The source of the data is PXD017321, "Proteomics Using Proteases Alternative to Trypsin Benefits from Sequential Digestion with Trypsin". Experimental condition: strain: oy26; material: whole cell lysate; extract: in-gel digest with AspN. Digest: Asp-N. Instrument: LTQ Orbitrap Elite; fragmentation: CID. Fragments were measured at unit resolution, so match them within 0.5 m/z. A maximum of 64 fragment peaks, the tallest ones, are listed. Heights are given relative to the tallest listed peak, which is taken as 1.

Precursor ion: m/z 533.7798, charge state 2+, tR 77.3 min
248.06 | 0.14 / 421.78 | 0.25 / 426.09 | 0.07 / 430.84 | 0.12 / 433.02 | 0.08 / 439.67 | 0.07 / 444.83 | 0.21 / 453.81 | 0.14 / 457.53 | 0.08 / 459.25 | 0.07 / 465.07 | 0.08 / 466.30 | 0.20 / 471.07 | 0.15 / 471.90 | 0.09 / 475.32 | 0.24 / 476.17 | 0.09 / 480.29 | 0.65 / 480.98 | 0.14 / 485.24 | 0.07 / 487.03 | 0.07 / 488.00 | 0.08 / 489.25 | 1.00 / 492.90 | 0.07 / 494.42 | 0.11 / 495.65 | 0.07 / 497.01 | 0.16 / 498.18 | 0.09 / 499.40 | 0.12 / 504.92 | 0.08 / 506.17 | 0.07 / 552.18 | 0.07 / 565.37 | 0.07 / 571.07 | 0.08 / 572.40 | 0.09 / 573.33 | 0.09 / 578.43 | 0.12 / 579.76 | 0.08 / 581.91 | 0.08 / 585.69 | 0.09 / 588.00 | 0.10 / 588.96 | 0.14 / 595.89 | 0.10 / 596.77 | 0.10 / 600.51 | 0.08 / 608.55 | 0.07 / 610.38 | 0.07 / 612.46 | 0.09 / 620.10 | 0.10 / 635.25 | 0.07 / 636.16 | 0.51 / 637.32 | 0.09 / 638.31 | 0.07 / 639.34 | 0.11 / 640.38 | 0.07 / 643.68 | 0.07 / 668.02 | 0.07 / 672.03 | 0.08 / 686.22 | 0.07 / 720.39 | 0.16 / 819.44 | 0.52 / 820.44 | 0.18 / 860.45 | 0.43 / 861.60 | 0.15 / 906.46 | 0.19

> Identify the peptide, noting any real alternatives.
DTRLSFVSAA
Posterior probability: 0.99

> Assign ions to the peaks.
{"y3": 248.06, "b9^2+": 489.25, "b6": 720.39, "b7": 819.44, "b7 isotope": 820.44, "b8": 906.46}